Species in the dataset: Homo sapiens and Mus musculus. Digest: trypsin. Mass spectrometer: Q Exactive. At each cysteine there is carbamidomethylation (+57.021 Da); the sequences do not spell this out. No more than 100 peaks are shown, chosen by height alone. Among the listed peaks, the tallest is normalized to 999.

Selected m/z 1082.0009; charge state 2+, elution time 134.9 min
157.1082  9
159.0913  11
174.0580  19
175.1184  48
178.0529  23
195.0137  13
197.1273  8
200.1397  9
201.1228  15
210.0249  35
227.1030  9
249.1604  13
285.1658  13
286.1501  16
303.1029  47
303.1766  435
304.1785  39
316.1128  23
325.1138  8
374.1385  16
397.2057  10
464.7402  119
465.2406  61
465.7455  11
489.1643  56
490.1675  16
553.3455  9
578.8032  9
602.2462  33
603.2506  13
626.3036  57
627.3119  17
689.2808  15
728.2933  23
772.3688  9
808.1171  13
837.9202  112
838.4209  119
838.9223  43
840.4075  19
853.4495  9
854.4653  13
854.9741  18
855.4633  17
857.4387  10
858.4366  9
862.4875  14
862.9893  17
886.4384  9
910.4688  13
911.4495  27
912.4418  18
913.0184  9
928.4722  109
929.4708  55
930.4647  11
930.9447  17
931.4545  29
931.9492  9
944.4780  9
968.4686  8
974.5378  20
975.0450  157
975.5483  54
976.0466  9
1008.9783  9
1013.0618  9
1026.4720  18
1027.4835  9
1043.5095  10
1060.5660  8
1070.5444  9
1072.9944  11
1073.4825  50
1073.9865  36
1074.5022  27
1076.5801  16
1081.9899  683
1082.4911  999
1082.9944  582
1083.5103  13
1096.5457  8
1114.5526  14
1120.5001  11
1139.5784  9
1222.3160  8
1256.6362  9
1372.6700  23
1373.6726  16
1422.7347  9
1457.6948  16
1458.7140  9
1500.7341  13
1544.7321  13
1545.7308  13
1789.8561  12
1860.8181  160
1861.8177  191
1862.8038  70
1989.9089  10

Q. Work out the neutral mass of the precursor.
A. Multiplying (m/z − 1.00728) by 2 gives a neutral mass of 2161.987 Da.

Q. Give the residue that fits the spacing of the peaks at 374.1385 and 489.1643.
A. The two peaks differ by 115.0258; this matches aspartate (D), residue mass 115.0269.

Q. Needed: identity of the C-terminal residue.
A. Arginine, R.

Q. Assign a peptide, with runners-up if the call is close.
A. (+42.01)-MEADLSGFNIDAPRWDQR
Certainty: firm

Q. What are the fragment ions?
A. 175.1184 [y1]; 303.1766 [y2]; 857.4387 [y6]; 928.4722 [y7]; 1043.5095 [y8]; 578.8032 [y9²⁺]; 837.9202 [y14²⁺]; 1789.8561 [y15]; 930.9447 [y16²⁺]; 174.0580 [b1]; 303.1029 [b2]; 374.1385 [b3]; 489.1643 [b4]; 602.2462 [b5]; 689.2808 [b6]; 1120.5001 [b10]; 1860.8181 [b16]; 157.1082 [y1-H2O]; 285.1658 [y2-H2O]; 286.1501 [y2-NH3]; 840.4075 [y6-NH3]; 910.4688 [y7-H2O]; 911.4495 [y7-NH3]; 1026.4720 [y8-NH3]; 1457.6948 [y12-NH3]; 1544.7321 [y13-NH3]; 772.3688 [y13-H2O²⁺]; 886.4384 [y15-H2O²⁺]; 728.2933 [b7-H2O]; 1072.9944 [precursor-H2O²⁺]; 1073.4825 [precursor-NH3²⁺]; 201.1228 [int LS]; 316.1128 [int EAD]; 397.2057 [int IDAP]; 159.0913 [immonium W]; 304.1785 [y2 isotope]; 490.1675 [b4 isotope]; 603.2506 [b5 isotope]; 838.4209 [y14²⁺ isotope]; 838.9223 [y14²⁺ 2nd isotope]; 858.4366 [y6 isotope]; 929.4708 [y7 isotope]; 931.4545 [y16²⁺ isotope]; 931.9492 [y16²⁺ 2nd isotope]; 1027.4835 [y8-NH3 isotope]; 1073.9865 [precursor-NH3²⁺ isotope]; 1545.7308 [y13-NH3 isotope]; 1861.8177 [b16 isotope]

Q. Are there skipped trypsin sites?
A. After R14; 1 in total.

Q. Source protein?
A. Sideroflexin-2 (SFXN2, Q96NB2, Homo sapiens), residues 1 to 18.

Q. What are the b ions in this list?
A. b1, b2, b3, b4, b5, b6, b10 and b16.

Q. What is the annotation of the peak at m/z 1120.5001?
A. Peak at m/z 1120.5001, assigned b10: the first 10 residues (MEADLSGFNI), charge 1+.